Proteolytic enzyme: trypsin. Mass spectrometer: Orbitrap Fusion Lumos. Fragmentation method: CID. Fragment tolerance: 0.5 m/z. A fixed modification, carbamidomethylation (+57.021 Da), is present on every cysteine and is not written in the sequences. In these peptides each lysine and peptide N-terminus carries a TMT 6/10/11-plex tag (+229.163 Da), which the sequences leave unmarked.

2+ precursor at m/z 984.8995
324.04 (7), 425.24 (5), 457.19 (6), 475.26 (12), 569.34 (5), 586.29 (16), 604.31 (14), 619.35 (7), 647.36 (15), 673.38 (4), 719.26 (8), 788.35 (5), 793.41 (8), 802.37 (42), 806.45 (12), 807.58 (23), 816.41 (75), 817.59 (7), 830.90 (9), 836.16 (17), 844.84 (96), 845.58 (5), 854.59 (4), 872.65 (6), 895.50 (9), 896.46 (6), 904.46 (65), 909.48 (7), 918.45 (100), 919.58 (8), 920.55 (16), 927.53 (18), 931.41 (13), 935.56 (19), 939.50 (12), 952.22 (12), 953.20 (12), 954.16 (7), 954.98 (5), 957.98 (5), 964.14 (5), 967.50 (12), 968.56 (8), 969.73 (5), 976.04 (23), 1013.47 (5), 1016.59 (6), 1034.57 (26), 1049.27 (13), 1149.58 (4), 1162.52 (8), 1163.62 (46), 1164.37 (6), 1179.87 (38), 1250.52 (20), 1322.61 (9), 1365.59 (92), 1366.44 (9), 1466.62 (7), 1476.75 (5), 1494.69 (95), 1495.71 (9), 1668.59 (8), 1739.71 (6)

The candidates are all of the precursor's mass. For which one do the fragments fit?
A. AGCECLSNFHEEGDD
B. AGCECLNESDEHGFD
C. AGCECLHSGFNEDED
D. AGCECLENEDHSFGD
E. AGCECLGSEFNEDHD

Answer: B
How many b and y ions match? 9 for A, 20 for B, 9 for C, 12 for D and 9 for E.

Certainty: very strong, 99%
Peak labels: 457.19 (y4-H2O) | 475.26 (y4) | 586.29 (y5-H2O) | 604.31 (y5) | 619.35 (a4) | 647.36 (b4) | 719.26 (y6) | 788.35 (y7-H2O) | 806.45 (y7 or y13++) | 807.58 (b5 or b12-H2O++) | 816.41 (b12++) | 844.84 (b13++) | 918.45 (b14++) | 920.55 (b6) | 935.56 (y8) | 976.04 (p-H2O++) | 1016.59 (b7-H2O) | 1034.57 (b7) | 1049.27 (y9) | 1162.52 (y10) | 1163.62 (b8) | 1250.52 (b9) | 1322.61 (y11) | 1365.59 (b10) | 1366.44 (b10 isotope) | 1466.62 (a11) | 1476.75 (b11-H2O) | 1494.69 (b11) | 1495.71 (b11 isotope) | 1668.59 (y14)